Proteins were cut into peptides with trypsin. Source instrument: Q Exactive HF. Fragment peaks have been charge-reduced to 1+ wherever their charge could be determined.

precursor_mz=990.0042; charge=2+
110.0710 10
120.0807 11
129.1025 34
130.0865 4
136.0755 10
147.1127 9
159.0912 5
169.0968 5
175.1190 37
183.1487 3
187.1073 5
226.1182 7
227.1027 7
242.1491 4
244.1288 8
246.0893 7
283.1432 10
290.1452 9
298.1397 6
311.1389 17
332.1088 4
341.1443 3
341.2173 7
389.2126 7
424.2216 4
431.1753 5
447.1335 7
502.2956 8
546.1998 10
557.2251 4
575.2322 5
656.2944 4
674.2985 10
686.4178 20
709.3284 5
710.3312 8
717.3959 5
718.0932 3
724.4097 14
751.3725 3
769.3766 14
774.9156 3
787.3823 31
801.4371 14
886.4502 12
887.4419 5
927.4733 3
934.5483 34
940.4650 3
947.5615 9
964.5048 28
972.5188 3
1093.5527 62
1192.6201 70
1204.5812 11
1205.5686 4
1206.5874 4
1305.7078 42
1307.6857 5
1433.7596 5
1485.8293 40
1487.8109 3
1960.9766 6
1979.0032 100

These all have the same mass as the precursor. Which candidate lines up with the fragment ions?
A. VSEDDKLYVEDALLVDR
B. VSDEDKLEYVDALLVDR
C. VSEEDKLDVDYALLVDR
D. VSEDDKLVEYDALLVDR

Answer: D
Matched b and y ions per candidate: 16 for A, 16 for B, 8 for C and 19 for D.

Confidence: 99%
Annotation: imm. Y 136.0755; b2-H2O 169.0968; y1 175.1190; b2 187.1073; internal-DK 244.1288; y2 290.1452; b3-H2O 298.1397; internal-SED 332.1088; y3 389.2126; b4 431.1753; internal-SEDD 447.1335; y4 502.2956; b5 546.1998; b6-H2O 656.2944; b6 674.2985; y6 686.4178; y12^2 717.3959; b7-H2O 769.3766; y13^2 774.9156; b7 787.3823; y7 801.4371; b8 886.4502; y16^2 940.4650; y8 964.5048; y9 1093.5527; y10 1192.6201; y11 1305.7078; prec 1979.0032